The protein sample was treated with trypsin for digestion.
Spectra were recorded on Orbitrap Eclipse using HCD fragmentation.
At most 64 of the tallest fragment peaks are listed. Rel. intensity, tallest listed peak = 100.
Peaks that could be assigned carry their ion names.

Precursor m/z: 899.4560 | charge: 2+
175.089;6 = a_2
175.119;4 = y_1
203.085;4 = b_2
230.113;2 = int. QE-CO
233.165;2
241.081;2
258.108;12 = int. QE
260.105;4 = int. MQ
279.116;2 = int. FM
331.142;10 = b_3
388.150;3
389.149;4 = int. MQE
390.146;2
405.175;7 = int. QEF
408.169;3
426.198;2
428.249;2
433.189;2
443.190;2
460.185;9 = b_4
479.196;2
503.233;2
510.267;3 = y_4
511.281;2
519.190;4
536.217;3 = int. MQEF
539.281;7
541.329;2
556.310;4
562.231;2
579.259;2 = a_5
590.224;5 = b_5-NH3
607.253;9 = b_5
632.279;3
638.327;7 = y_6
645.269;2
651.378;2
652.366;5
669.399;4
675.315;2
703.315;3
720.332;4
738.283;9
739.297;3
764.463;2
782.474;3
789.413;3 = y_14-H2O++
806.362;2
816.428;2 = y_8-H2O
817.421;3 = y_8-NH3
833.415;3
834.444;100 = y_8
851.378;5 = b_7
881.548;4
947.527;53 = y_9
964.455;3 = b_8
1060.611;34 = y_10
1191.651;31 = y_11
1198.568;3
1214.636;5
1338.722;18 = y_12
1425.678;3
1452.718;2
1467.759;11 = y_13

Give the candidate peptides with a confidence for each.
AMQEFMILPVGASTFR [firm, 99%]

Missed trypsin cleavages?
No missed cleavages.

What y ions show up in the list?
y1, y4, y6, y8, y9, y10, y11, y12 and y13.